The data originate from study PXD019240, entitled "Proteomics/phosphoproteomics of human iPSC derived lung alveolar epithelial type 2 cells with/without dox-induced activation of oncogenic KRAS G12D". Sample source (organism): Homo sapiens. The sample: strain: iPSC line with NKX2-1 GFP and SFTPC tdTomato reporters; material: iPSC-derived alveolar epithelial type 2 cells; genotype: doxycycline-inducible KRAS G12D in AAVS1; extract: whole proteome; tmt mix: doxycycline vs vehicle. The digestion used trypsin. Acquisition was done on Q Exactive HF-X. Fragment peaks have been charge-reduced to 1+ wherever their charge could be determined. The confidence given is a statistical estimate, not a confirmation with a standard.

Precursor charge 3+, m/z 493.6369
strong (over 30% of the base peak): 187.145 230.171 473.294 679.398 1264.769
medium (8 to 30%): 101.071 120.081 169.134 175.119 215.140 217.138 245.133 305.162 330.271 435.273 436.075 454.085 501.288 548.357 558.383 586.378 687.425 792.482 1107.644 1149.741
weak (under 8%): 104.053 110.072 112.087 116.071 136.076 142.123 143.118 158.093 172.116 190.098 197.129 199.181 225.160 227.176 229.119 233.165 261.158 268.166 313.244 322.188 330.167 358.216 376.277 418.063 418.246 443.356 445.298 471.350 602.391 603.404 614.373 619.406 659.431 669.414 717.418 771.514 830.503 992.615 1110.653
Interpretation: TLDK(tmt)IMILFR 0.99
Modified residues: a TMT 6/10/11-plex tag on K4; Explained intensity: 77%; From protein: Cullin-4A (CUL4A, Q13619); Measured neutral mass: 1477.889 Da; Stretches of unproven order: T1-L2
Annotation:
175.119: y1
322.188: y2
435.273: y3
548.357: y4
679.398: y5
792.482: y6
1149.741: y7
1264.769: y8
215.140: b2
330.167: b3
687.425: b4
158.093: y1-NH3
305.162: y2-NH3
418.246: y3-NH3
197.129: b2-H2O
669.414: b4-H2O
187.145: a2
659.431: a4
199.181: int(IL-CO)
217.138: int(IM-CO)
227.176: int(IL)
229.119: int(LD)
233.165: int(LF-CO)
245.133: int(IM)
261.158: int(LF)
358.216: int(IMI)
443.356: int(K(tmt)I-CO)
445.298: int(DK(tmt)-CO)
471.350: int(K(tmt)I)
473.294: int(DK(tmt))
586.378: int(LDK(tmt))
602.391: int(K(tmt)IM)
717.418: int(DK(tmt)IM)
104.053: imm(M)
112.087: imm(R-NH3)
120.081: imm(F)
230.171: intact tag